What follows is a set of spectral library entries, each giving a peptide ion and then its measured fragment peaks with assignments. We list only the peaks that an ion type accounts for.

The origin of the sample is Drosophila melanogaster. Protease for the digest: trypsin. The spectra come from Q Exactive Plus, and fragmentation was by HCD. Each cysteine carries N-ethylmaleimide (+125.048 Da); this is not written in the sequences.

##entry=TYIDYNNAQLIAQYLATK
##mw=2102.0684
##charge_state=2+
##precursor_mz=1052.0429
147.113 14% [y1]
200.103 4% [AQ internal]
201.124 4% [ID-CO internal]
229.119 8% [ID internal]
230.150 5% [y2-H2O]
237.124 82% [a2]
247.108 3% [b2-H2O]
248.161 29% [y2]
249.161 7% [YI-CO internal]
251.103 3% [DY-CO internal]
265.119 100% [b2]
277.155 5% [YI internal]
278.113 7% [YN internal]
279.098 4% [DY internal]
319.198 49% [y3]
360.192 4% [b3-H2O]
378.203 12% [b3]
392.157 3% [YNN internal]
392.182 13% [YID internal]
393.141 4% [DYN internal]
432.282 34% [y4]
463.193 4% [YNNA internal]
475.218 7% [b4-H2O]
476.252 3% [IAQY internal]
493.230 29% [b4]
506.225 4% [IDYN internal]
507.184 3% [DYNN internal]
595.345 40% [y5]
628.298 7% [a5]
638.281 8% [b5-H2O]
656.295 7% [b5]
705.391 4% [y6-H2O]
706.379 5% [y6-NH3]
723.404 26% [y6]
752.327 4% [b6-H2O]
753.312 4% [b6-NH3]
777.414 4% [y7-NH3]
794.441 97% [y7]
867.354 8% [b7-NH3]
884.382 6% [b7]
907.525 58% [y8]
938.385 7% [b8-NH3]
955.413 9% [b8]
1020.610 49% [y9]
1043.522 7% [precursor-NH3++]
1065.470 4% [b9-H2O]
1066.443 8% [b9-NH3]
1083.474 5% [b9]
1131.644 9% [y10-NH3]
1148.668 53% [y10]
1179.535 8% [b10-NH3]
1196.555 8% [b10]
1219.705 39% [y11]
1309.642 5% [b11]
1316.731 5% [y12-NH3]
1333.750 43% [y12]
1447.793 58% [y13]
1593.827 7% [y14-NH3]
1610.856 24% [y14]
1708.859 9% [y15-NH3]
1725.880 39% [y15]
1838.970 9% [y16]
Confidence: 0.99